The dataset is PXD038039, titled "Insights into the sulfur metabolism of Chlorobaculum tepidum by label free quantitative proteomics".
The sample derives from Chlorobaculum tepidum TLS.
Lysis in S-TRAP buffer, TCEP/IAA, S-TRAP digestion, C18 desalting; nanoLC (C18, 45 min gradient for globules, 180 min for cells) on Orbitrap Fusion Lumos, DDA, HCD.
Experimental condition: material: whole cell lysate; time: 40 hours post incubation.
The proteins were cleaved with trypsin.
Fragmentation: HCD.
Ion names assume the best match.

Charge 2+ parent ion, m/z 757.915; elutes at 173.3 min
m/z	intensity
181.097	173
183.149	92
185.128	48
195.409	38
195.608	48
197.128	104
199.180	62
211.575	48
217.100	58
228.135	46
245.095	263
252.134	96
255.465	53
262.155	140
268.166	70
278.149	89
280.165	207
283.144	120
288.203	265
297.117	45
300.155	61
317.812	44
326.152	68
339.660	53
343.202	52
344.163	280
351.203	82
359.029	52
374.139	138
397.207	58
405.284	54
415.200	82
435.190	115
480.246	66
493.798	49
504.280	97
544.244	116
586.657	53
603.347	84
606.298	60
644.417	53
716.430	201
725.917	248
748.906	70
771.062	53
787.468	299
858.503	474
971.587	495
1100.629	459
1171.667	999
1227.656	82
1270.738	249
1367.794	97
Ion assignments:
181.097: b2-CH4SO
185.128: LA internal
197.128: PV internal
217.100: a2
245.095: b2
268.166: PVA internal
280.165: b3-CH4SO
288.203: y2
300.155: VAE internal
326.152: b3-H2O
344.163: b3
351.203: b4-CH4SO
397.207: PVAE internal
415.200: b4
480.246: b5-CH4SO
504.280: y4
544.244: b5
603.347: y5
716.430: y6
725.917: precursor-CH4SO++
748.906: precursor-H2O++
787.468: y7
858.503: y8
971.587: y9
1100.629: y10
1171.667: y11
1270.738: y12
1367.794: y13
Call: M(+15.99)PVAELAALVSEIR
Conf.: 99%
Competing matches: -
Theoretical neutral mass: 1513.8174 Da
Intensity explained: 77%
Bond coverage: 11 of 13
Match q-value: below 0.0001
Protein: Putative pyrophosphorylase ModD (modD, Q8KF78)
Taxon: Chlorobaculum tepidum
Order not fixed by the main ion series: S11-E12, I13-R14